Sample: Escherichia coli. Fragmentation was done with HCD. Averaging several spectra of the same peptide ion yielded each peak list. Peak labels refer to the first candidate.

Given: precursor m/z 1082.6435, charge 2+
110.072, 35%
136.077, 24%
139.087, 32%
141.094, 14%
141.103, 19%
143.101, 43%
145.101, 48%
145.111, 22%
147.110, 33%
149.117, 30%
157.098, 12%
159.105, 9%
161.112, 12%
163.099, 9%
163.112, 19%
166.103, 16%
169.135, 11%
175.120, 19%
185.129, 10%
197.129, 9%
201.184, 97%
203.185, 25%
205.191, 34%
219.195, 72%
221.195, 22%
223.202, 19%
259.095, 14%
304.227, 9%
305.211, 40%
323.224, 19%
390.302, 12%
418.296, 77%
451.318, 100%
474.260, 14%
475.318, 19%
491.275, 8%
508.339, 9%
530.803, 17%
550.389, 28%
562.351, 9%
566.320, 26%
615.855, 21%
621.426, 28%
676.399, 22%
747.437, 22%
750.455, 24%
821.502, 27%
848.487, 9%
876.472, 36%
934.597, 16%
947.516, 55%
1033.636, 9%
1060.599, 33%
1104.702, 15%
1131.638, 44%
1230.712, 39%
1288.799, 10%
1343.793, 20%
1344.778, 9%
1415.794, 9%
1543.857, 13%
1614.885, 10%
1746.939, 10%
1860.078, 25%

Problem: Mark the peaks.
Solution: 185.129 (int. AL) | 305.211 (cleaved tag) | 390.302 (a1) | 418.296 (b1) | 451.318 (y1) | 475.318 (b2) | 550.389 (y2) | 562.351 (b3) | 621.426 (y3) | 676.399 (b4) | 747.437 (b5) | 750.455 (y4) | 821.502 (y5) | 848.487 (a6) | 876.472 (b6) | 934.597 (y6) | 947.516 (b7) | 1033.636 (y7) | 1060.599 (b8) | 1104.702 (y8) | 1131.638 (b9) | 1230.712 (b10) | 1288.799 (y10) | 1343.793 (b11) | 1344.778 (b11+i) | 1543.857 (b13) | 1614.885 (b14) | 1746.939 (y15)

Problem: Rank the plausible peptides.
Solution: [+304.2054]-LGSNAEALAVIAEAVK[+304.2054]
Chance of being right: 99%

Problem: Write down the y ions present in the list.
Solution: y1, y2, y3, y4, y5, y6, y7, y8, y10 and y15.

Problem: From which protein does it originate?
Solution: Enolase (eno, P0A6P9), residues 216 to 231.

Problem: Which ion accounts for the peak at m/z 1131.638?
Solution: The ion b9 accounts for m/z 1131.638: the first 9 residues (LGSNAEALA), charge 1+.